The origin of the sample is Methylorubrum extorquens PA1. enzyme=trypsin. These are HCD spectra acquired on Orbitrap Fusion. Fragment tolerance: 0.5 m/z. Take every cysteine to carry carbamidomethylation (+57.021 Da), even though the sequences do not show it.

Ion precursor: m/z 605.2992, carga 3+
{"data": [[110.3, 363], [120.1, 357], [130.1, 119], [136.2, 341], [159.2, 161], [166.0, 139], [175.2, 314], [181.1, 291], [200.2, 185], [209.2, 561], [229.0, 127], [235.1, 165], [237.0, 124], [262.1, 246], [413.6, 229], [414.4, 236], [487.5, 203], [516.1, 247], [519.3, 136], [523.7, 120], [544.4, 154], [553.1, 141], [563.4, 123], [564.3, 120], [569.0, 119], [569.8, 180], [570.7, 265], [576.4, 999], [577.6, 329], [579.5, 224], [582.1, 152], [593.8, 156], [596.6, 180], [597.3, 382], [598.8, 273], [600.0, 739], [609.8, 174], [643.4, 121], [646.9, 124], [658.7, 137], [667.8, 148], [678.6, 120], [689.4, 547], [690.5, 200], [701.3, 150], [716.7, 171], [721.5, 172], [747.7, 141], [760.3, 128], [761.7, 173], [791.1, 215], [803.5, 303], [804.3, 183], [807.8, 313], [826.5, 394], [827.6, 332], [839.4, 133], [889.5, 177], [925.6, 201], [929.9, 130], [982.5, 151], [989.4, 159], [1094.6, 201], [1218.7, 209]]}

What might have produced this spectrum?
HAAMSVYEVHLGSWAR, high, 99%

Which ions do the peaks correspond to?
175.2,y1 +R
519.3,y4 +SWA
576.4,y5 +G
689.4,y6 +L
826.5,y7 +H
925.6,y8 +V
803.5,y14^2+
209.2,b2 +HA
597.3,b6
760.3,b7 +Y
889.5,b8 +E
563.4,b10^2+ +VH
262.1,b3-H2O
181.1,a2
110.3,H immonium
136.2,Y immonium
159.2,W immonium
577.6,y5 13C
690.5,y6 13C

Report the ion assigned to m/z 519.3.
m/z 519.3 represents y4, namely the last 4 residues (SWAR), charge 1+.

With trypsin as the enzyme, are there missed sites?
None were missed.

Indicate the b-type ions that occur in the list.
b2, b6, b7, b8 and b10.